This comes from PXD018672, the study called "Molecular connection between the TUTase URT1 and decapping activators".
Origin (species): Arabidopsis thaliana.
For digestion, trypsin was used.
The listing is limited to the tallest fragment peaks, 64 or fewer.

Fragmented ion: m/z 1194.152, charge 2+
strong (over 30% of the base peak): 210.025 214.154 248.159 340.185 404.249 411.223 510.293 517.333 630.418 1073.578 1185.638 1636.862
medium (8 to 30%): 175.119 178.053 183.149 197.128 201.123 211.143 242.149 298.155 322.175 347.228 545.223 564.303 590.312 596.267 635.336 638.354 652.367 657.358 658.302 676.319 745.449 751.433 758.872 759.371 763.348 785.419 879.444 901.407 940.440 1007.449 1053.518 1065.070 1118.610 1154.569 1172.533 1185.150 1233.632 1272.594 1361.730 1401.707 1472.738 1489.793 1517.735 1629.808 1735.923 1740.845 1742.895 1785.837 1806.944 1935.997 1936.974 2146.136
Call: QIPIEAVFQKDEMIDIIGVTK
Estimated confidence: high
PTMs: none
Chemical formula: C108H179N25O33S
Calculated monoisotopic mass: 2386.2818 Da
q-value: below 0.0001
Precursor neutral mass: 2386.289 Da
Peak identities:
| m/z | ion |
|---|---|
| 248.159 | y2 +TK |
| 347.228 | y3 +V |
| 404.249 | y4 +G |
| 517.333 | y5 +I |
| 630.418 | y6 +I |
| 745.449 | y7 +D |
| 1118.610 | y10 +EMI |
| 1233.632 | y11 +D |
| 1361.730 | y12 +K |
| 1489.793 | y13 +Q |
| 1636.862 | y14 +F |
| 1735.923 | y15 +V |
| 1806.944 | y16 +A |
| 1935.997 | y17 +E |
| 2146.136 | y19 +PI |
| 1073.578 | y19^2+ |
| 242.149 | b2 +QI |
| 652.367 | b6 |
| 751.433 | b7 +V |
| 635.336 | b11^2+ |
| 879.444 | b15^2+ |
| 1472.738 | y13-NH3 |
| 1065.070 | y19-NH3^2+ |
| 322.175 | b3-NH3 |
| 564.303 | b5-NH3 |
| 1740.845 | b15-NH3 |
| 214.154 | a2 |
| 1185.150 | precursor-H2O^2+ |
| 1185.638 | precursor-NH3^2+ |
| 183.149 | internal-IP-CO |
| 201.123 | internal-VT |
| 211.143 | internal-IP |
| 340.185 | internal-PIE |
| 411.223 | internal-PIEA |
| 510.293 | internal-PIEAV |
| 657.358 | internal-PIEAVF |